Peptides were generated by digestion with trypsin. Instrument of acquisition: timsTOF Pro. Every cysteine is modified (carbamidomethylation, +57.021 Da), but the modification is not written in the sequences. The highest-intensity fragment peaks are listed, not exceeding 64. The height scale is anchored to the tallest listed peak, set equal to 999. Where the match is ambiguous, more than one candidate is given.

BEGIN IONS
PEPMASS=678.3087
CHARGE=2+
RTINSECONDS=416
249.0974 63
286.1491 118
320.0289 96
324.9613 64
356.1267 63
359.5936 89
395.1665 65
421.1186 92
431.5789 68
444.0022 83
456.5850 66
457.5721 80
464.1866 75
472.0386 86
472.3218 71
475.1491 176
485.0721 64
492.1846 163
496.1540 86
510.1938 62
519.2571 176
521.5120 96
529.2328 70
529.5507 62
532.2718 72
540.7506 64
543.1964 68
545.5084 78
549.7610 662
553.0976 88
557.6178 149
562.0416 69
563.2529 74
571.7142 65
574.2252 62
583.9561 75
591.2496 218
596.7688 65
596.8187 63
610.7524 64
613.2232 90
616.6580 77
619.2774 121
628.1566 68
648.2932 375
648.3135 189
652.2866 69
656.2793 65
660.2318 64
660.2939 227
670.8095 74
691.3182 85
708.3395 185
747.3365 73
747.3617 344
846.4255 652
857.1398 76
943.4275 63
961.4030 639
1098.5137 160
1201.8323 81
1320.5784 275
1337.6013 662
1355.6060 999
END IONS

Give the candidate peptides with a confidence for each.
EQHDVVEQESR (prob. 0.99)

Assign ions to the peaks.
{"549.7610": "y9^2", "846.4255": "y7", "648.2932": "y5", "747.3617": "y6", "591.2496": "b10^2", "492.1846": "b4-H2O", "1098.5137": "y9", "395.1665": "b3", "540.7506": "y9-H2O^2", "510.1938": "b4"}

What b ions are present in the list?
b3, b4 and b10.